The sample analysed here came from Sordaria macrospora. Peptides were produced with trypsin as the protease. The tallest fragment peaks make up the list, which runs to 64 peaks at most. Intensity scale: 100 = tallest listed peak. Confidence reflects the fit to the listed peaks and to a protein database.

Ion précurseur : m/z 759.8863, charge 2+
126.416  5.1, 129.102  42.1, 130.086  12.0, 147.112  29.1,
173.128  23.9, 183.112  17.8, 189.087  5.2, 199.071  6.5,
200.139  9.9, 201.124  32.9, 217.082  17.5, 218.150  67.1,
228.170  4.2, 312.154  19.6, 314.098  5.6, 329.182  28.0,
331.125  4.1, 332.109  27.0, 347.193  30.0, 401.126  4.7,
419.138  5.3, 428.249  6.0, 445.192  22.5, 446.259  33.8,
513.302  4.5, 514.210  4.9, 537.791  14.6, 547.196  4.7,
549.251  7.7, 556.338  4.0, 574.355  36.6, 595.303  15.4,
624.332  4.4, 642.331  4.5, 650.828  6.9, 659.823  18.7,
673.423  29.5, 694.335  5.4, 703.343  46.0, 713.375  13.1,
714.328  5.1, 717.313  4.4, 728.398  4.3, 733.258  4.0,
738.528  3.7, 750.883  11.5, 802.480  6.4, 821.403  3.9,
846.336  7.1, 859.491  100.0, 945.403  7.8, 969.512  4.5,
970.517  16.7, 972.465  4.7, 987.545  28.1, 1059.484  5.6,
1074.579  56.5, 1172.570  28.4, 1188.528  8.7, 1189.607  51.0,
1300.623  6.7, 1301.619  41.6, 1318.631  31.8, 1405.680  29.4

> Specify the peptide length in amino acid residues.
14 residues long.

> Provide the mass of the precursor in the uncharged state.
1517.758 Da, from (m/z − 1.00728) × 2.

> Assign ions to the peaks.
y_1 +K 147.11
y_2 +A 218.15
y_3 +E 347.19
y_4 +V 446.26
y_5 +K 574.36
y_6 +V 673.42
y_8 +GE 859.49
y_9 +Q 987.55
y_10 +S 1074.58
y_10²⁺ 537.79
y_11 +D 1189.61
y_11²⁺ 595.30
y_12 +E 1318.63
y_12²⁺ 659.82
y_13 +S 1405.68
y_13²⁺ 703.34
b_2 +IS 201.12
b_4 +ED 445.19
b_7 +SQG 717.31
b_8 +E 846.34
b_9 +V 945.40
b_11 +KV 1172.57
b_12 +E 1301.62
y_1-H2O 129.10
y_1-NH3 130.09
y_2-H2O 200.14
y_3-H2O 329.18
y_4-H2O 428.25
y_5-H2O 556.34
y_9-NH3 970.52
y_12-H2O 1300.62
y_12-H2O²⁺ 650.83
y_13-H2O²⁺ 694.34
b_2-H2O 183.11
b_3-H2O 312.15
b_5-H2O 514.21
a_2 173.13
precursor-H2O²⁺ 750.88
internal-SE-CO 189.09
internal-SE-H2O 199.07
internal-SE 217.08
internal-VK 228.17
internal-SED-H2O 314.10
internal-DSQ 331.13
internal-SED 332.11
internal-SEDS 419.14

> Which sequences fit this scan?
ISEDSQGEVKVEAK
Assignment confidence: firm

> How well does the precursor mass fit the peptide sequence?
m/z (calc) = 759.8859; error = +0.5 ppm.